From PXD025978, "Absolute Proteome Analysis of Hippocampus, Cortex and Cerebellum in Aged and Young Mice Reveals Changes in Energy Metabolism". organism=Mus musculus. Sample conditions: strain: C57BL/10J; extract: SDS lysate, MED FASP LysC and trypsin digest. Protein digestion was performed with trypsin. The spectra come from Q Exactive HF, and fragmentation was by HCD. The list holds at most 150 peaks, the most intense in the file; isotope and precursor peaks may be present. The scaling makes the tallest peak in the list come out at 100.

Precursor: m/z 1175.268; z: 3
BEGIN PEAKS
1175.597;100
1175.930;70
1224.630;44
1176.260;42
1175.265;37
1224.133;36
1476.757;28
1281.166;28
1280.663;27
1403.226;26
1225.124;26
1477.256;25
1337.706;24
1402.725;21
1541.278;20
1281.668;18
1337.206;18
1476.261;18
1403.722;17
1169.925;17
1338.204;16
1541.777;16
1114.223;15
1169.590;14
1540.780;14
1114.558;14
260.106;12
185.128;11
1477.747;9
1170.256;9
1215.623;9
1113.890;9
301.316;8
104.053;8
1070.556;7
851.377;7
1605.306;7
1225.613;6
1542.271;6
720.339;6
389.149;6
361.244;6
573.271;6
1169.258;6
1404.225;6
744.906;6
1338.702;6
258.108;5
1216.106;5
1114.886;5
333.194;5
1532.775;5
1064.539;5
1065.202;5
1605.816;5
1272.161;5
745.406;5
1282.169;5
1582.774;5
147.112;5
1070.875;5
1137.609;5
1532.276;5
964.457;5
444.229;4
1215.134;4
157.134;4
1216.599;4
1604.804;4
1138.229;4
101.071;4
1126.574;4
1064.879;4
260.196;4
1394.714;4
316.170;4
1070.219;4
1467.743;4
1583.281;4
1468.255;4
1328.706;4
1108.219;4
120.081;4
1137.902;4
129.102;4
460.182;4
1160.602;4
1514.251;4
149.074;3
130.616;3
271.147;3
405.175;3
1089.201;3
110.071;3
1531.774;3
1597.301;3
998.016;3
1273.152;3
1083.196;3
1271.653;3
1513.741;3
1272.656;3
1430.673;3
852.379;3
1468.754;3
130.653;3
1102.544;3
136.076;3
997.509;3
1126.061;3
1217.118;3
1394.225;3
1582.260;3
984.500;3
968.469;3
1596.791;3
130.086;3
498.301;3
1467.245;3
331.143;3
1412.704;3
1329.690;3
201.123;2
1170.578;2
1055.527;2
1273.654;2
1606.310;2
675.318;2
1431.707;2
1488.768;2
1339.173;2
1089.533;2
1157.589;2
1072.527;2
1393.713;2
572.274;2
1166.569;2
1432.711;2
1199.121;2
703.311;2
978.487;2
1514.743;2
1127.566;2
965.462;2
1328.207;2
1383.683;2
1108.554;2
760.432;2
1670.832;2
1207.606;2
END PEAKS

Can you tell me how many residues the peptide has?
The peptide is 31 residues long.

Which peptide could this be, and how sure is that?
LAMQEFMILPVGAESFRDAMRLGAEVYHTLK
Probability correct: 0.99

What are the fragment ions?
147.112 y1, 260.196 y2, 361.244 y3, 498.301 y4, 760.432 y6, 744.906 y13 2+, 997.509 y17 2+, 1126.061 y20 2+, 1224.133 y22 2+, 1280.663 y23 2+, 1337.206 y24 2+, 1402.725 y25 2+, 1476.261 y26 2+, 1540.780 y27 2+, 1604.804 y28 2+, 1113.890 y29 3+, 185.128 b2, 316.170 b3, 444.229 b4, 573.271 b5, 720.339 b6, 851.377 b7, 964.457 b8, 1513.741 b27 2+, 1582.260 b28 2+, 129.102 y1-H2O, 130.086 y1-NH3, 1215.134 y22-H2O 2+, 1215.623 y22-NH3 2+, 1271.653 y23-H2O 2+, 1328.207 y24-H2O 2+, 1393.713 y25-H2O 2+, 1467.245 y26-H2O 2+, 1531.774 y27-H2O 2+, 703.311 b6-NH3, 157.134 a2, 1169.258 precursor-H2O 3+, 1175.265 precursor 3+, 258.108 internal QE, 260.106 internal MQ, 331.143 internal AMQ, 389.149 internal MQE, 405.175 internal QEF, 460.182 internal AMQE, 101.071 immonium Q, 104.053 immonium M, 110.071 immonium H, 120.081 immonium F, 136.076 immonium Y, 745.406 y13 2+ 13C, 852.379 b7 13C, 965.462 b8 13C, 998.016 y17 2+ 13C, 1114.223 y29 3+ 13C, 1114.558 y29 3+ 13C2, 1114.886 y29 3+ 13C3, 1169.590 precursor-H2O 3+ 13C, 1169.925 precursor-H2O 3+ 13C2, 1170.256 precursor-H2O 3+ 13C3, 1175.597 precursor 3+ 13C, 1175.930 precursor 3+ 13C2, 1176.260 precursor 3+ 13C3, 1224.630 y22 2+ 13C, 1225.124 y22 2+ 13C2, 1272.161 y23-H2O 2+ 13C, 1272.656 y23-H2O 2+ 13C2, 1273.152 y23-H2O 2+ 13C3, 1281.166 y23 2+ 13C, 1281.668 y23 2+ 13C2, 1282.169 y23 2+ 13C3, 1328.706 y24-H2O 2+ 13C, 1337.706 y24 2+ 13C, 1338.204 y24 2+ 13C2, 1338.702 y24 2+ 13C3, 1394.225 y25-H2O 2+ 13C, 1403.226 y25 2+ 13C, 1403.722 y25 2+ 13C2, 1404.225 y25 2+ 13C3, 1467.743 y26-H2O 2+ 13C, 1468.255 y26-H2O 2+ 13C2, 1468.754 y26-H2O 2+ 13C3, 1476.757 y26 2+ 13C, 1477.256 y26 2+ 13C2, 1477.747 y26 2+ 13C3, 1514.251 b27 2+ 13C, 1514.743 b27 2+ 13C2, 1532.276 y27-H2O 2+ 13C, 1532.775 y27-H2O 2+ 13C2, 1541.278 y27 2+ 13C, 1541.777 y27 2+ 13C2, 1542.271 y27 2+ 13C3, 1582.774 b28 2+ 13C, 1583.281 b28 2+ 13C2, 1605.306 y28 2+ 13C, 1605.816 y28 2+ 13C2, 1606.310 y28 2+ 13C3